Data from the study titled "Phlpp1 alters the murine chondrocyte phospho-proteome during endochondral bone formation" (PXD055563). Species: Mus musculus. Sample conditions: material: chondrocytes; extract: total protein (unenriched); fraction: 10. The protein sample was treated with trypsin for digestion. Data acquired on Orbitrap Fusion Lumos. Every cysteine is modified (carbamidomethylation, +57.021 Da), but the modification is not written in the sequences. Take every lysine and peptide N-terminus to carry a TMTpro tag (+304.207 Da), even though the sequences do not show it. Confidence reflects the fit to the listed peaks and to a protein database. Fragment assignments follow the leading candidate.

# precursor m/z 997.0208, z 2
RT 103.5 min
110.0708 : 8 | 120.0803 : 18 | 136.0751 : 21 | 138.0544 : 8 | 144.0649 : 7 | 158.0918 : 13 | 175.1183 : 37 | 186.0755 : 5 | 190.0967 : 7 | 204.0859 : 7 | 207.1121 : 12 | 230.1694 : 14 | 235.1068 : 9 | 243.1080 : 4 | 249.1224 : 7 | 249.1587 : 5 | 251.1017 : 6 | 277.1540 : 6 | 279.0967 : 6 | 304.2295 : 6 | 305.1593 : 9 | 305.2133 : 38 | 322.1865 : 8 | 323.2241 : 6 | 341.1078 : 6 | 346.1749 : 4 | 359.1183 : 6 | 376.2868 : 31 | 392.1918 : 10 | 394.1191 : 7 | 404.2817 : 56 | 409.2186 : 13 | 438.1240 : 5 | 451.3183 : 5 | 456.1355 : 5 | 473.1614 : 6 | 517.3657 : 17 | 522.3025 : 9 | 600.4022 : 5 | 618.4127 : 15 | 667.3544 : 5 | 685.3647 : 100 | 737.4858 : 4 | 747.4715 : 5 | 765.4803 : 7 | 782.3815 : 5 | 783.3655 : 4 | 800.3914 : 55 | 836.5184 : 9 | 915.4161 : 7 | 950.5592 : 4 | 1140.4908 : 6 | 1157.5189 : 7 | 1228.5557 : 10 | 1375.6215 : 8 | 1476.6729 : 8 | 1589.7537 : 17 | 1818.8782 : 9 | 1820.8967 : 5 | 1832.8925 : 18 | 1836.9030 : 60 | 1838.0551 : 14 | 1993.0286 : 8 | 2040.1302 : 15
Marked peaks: 175.1183 [y1], 322.1865 [y2], 409.2186 [y3], 522.3025 [y4], 685.3647 [y5], 800.3914 [y6], 915.4161 [y7], 1157.5189 [y9], 1228.5557 [y10], 1375.6215 [y11], 1476.6729 [y12], 1589.7537 [y13], 404.2817 [b1], 517.3657 [b2], 618.4127 [b3], 765.4803 [b4], 836.5184 [b5], 950.5592 [b6], 158.0918 [y1-17], 305.1593 [y2-17], 392.1918 [y3-17], 667.3544 [y5-18], 782.3815 [y6-18], 783.3655 [y6-17], 1140.4908 [y9-17], 600.4022 [b3-18], 747.4715 [b4-18], 376.2868 [a1], 737.4858 [a4], 1993.0286 [precursor], 207.1121 [internal SF-28], 235.1068 [internal SF], 243.1080 [internal NQ], 249.1224 [internal TF], 249.1587 [internal YI-28], 251.1017 [internal DY-28], 277.1540 [internal YI], 279.0967 [internal DY], 359.1183 [internal QDD], 473.1614 [internal NQDD], 120.0803 [Imm-F], 136.0751 [Imm-Y], 305.2133 [cleaved tag]
Likeliest peptide: VITFANQDDYISFR, high, 99%
Protein's organism: Mus musculus | Neutral mass: 1992.027 Da | Stretches of unproven order: none